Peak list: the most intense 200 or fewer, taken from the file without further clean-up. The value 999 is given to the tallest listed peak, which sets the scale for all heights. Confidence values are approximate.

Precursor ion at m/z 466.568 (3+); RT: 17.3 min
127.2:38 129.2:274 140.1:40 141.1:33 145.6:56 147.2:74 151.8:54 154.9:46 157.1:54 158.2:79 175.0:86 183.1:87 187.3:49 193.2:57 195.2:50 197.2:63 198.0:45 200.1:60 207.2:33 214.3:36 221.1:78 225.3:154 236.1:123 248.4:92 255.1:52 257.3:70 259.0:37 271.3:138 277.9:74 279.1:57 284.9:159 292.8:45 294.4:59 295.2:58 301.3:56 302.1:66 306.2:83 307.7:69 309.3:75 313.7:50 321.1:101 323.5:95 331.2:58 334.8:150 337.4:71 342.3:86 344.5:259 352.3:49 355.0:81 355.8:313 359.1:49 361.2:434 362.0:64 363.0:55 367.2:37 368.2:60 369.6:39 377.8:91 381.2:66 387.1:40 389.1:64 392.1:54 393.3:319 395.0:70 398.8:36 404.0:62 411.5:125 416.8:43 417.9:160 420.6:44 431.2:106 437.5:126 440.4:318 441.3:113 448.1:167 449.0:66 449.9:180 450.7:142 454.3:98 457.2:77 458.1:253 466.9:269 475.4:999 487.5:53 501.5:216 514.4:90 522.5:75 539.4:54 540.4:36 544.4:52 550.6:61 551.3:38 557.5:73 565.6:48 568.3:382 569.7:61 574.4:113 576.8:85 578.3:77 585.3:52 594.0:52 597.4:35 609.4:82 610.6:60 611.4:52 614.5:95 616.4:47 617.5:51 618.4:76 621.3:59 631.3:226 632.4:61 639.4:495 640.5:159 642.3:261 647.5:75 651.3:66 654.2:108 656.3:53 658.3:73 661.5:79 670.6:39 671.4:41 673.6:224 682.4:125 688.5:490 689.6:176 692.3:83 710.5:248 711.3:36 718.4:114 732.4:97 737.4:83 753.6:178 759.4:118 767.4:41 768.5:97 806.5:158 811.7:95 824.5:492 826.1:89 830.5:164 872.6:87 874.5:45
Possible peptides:
  GGRPAEAAGGVNGER (99%)
Calculated mass: 1396.6807 Da
Cleavages seen: 8 of 14
Protein: Exopolyphosphatase (DR_A0185, Q9RYW9)
Protein positions: 227-241
Observed mass: 1396.682 Da
Ions assigned: [(271.3, "b3"), (284.9, "b6++"), (355.8, "b8++"), (361.2, "y3"), (475.4, "y4"), (568.3, "b6"), (574.4, "y5"), (631.3, "y6"), (632.4, "y6 iso1"), (639.4, "b7"), (640.5, "b7 iso1"), (688.5, "y7"), (689.6, "y7 iso1"), (710.5, "b8"), (759.4, "y8"), (767.4, "b9"), (806.5, "b10-H2O"), (824.5, "b10"), (830.5, "y9")]

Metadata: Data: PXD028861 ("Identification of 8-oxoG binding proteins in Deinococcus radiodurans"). This sample is of Deinococcus radiodurans R1 = ATCC 13939 = DSM 20539 origin. Sample details: strain: R1 (ATCC 13939); material: whole-cell lysate; genotype: wild type; treatment: 8-oxoG-modified RNA bait; medium: TGY; time: harvested at OD600 0.8; extract: RNA affinity pull-down eluate. Protein cleavage by trypsin. Method used for fragmentation: HCD. Fragments were measured at unit resolution, so match them within 0.5 m/z.